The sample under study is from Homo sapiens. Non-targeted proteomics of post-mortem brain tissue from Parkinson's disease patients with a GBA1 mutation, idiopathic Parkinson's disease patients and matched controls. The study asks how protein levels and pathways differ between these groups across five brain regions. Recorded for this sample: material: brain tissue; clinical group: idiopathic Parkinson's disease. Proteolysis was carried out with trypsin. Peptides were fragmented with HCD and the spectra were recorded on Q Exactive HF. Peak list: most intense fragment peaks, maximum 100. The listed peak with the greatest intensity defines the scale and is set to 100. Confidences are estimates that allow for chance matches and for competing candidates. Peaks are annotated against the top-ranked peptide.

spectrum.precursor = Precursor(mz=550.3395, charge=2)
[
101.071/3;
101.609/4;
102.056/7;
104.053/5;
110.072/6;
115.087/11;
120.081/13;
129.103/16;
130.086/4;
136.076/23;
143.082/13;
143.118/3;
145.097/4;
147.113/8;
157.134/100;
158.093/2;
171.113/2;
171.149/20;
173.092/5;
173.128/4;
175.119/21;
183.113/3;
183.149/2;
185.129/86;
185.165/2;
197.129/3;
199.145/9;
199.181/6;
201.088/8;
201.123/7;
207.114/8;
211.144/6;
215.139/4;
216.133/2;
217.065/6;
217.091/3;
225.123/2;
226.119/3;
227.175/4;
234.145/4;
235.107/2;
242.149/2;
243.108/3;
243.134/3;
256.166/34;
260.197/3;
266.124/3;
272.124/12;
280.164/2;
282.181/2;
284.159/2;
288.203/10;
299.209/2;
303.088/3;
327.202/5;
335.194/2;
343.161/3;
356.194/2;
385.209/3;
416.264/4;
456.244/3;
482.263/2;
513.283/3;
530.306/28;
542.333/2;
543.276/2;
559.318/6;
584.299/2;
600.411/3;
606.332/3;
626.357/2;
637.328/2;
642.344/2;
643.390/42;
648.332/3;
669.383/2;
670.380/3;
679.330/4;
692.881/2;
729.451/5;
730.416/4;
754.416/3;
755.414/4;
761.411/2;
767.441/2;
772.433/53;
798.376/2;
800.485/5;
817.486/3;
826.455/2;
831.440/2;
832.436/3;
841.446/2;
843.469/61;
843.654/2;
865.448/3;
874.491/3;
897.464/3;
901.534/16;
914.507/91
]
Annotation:
| m/z | ion |
|---|---|
| 102.056 | immonium E |
| 129.103 | y1-18 |
| 130.086 | y1-17 |
| 147.113 | y1 |
| 171.149 | a2 |
| 199.145 | b2 |
| 260.197 | y2 |
| 282.181 | b3-18 |
| 482.263 | b5-18 |
| 600.411 | y6 |
| 670.380 | b7 |
| 729.451 | y7 |
| 800.485 | y8 |
| 901.534 | y9 |
Candidate: VVTAEAVAVLK
Match probability: 85%
Calculated monoisotopic mass: 1098.6649 Da
Share of listed intensity explained: 11%
Cleavages seen: 7 of 10
Protein's organism: Homo sapiens
Peptide ends: one end was not made by the enzyme